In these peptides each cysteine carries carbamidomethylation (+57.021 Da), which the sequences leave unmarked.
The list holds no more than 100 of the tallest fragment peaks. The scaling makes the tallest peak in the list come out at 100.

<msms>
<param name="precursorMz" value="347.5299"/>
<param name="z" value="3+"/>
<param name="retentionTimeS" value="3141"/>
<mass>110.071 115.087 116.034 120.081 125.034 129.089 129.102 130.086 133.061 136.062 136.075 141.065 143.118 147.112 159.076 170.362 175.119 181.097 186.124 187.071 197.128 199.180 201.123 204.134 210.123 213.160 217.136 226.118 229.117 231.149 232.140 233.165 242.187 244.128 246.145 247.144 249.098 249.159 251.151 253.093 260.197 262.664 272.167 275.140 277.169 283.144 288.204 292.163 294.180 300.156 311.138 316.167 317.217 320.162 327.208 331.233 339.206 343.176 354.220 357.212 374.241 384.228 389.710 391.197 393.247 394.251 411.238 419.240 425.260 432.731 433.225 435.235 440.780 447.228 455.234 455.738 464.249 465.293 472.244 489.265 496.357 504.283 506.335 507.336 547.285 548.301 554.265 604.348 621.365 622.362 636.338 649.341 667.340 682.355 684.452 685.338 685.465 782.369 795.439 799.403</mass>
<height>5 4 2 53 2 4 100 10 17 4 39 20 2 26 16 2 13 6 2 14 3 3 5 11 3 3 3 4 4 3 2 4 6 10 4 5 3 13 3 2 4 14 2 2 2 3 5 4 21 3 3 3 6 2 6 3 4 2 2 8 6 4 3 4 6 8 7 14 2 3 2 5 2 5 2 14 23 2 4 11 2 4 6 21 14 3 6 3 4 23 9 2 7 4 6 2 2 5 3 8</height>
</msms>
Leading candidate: LKYFDKLN 99%
Modified residues: none
Matched intensity: 30%
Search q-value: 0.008
Residues whose order the peaks leave open: none
Peak annotations:
| m/z | ion |
|---|---|
| 116.034 | y1-NH3 |
| 120.081 | imm F |
| 133.061 | y1 |
| 136.075 | imm Y |
| 229.117 | y2-NH3 |
| 242.187 | b2 |
| 246.145 | y2 |
| 357.212 | y3-NH3 |
| 374.241 | y3 |
| 389.710 | b6-NH3++ |
| 391.197 | y6-H2O++ |
| 455.738 | y7-NH3++ |
| 464.249 | y7++ |
| 472.244 | y4-NH3 |
| 489.265 | y4 |
| 504.283 | int. FDKL |
| 554.265 | int. KYFD |
| 636.338 | y5 |
| 649.341 | b5-H2O |
| 667.340 | b5 |
| 782.369 | y6-NH3 |
| 795.439 | b6 |
| 799.403 | y6 |

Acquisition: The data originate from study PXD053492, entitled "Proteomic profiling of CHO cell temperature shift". The sample was taken from Cricetulus griseus. Digestion of the proteins employed trypsin. Peptides were fragmented with HCD and the spectra were recorded on Orbitrap Eclipse.